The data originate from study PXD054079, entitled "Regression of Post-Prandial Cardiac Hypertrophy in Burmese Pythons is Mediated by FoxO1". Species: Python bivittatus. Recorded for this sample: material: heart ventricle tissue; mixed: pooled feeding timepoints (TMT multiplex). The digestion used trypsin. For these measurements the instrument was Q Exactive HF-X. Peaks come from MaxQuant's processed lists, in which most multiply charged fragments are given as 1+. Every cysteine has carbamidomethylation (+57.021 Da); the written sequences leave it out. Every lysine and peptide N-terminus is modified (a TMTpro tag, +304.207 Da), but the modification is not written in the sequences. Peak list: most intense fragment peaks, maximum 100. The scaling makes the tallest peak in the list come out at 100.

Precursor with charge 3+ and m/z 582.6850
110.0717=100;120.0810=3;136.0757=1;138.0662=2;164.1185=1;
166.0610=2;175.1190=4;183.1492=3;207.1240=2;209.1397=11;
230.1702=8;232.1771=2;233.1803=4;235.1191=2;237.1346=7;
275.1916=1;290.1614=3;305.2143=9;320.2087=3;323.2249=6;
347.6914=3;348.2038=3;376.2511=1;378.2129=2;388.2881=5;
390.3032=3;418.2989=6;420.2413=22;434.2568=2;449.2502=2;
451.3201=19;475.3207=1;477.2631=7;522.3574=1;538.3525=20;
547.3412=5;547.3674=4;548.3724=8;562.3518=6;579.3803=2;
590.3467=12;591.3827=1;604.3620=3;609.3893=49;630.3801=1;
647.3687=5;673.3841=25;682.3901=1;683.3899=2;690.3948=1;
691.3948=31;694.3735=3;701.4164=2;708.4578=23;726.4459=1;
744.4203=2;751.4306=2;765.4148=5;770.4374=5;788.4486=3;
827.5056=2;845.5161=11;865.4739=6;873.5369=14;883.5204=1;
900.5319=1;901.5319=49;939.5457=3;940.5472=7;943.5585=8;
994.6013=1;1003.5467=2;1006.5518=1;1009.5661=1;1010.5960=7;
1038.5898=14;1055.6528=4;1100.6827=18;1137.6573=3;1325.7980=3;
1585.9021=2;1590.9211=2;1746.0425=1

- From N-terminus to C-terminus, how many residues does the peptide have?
  11 residues in total.

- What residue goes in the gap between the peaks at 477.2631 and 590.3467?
  The two peaks differ by 113.0836; this matches leucine or isoleucine (L/I), residue mass 113.0841.

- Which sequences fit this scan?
  N(deam)GITPLHVASK
Chance of being right: 0.99

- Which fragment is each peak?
  Imm-H at 110.0717, int HV-CO at 209.1397, int HV at 237.1346, tag ion at 305.2143, int PLH at 348.2038, b1 at 420.2413, int TPLH at 449.2502, y1 at 451.3201, b2 at 477.2631, y2 at 538.3525, a3 at 562.3518, b3 at 590.3467, y3-H2O at 591.3827, y3 at 609.3893, b4-H2O at 673.3841, b4 at 691.3948, y4 at 708.4578, b5-H2O at 770.4374, b5 at 788.4486, y5-H2O at 827.5056, y5 at 845.5161, a6 at 873.5369, b6-H2O at 883.5204, b6 at 901.5319, a7 at 1010.5960, b7 at 1038.5898, y7 at 1055.6528, b8 at 1137.6573, precursor at 1746.0425

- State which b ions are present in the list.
  b1, b2, b3, b4, b5, b6, b7 and b8.